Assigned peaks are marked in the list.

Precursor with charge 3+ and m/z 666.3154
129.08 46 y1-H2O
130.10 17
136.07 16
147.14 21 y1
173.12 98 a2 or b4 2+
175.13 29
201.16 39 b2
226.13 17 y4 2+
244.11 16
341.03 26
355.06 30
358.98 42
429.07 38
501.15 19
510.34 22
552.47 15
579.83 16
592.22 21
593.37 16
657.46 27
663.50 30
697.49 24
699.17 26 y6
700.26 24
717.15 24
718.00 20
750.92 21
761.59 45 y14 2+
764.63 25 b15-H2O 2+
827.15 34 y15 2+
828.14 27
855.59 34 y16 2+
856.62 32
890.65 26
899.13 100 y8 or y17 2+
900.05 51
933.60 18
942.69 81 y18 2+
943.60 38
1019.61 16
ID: LSSGMSRPPANAETFSCNK [99%]
Theoretical neutral mass: 1995.9142 Da
Precursor error: +5.1 ppm
Matched intensity: 45%
Protein: Structural maintenance of chromosomes flexible hinge domain-containing protein 1 (Smchd1, Q6P5D8)
Protein positions: 1418-1436
Neutral mass: 1995.924 Da
Residues the ladder does not order: S6-E13, T14-F15, S16-N18

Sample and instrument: Sample from Mus musculus. Sample details: strain: TX1072 female embryonic stem cell line or derived clone; material: embryonic stem cell nuclear extract; extract: anti-FLAG immunoprecipitation, on-bead digest. Protease: trypsin. Instrument: Orbitrap Fusion, HCD. Expect fragment mass errors of up to 0.5 m/z.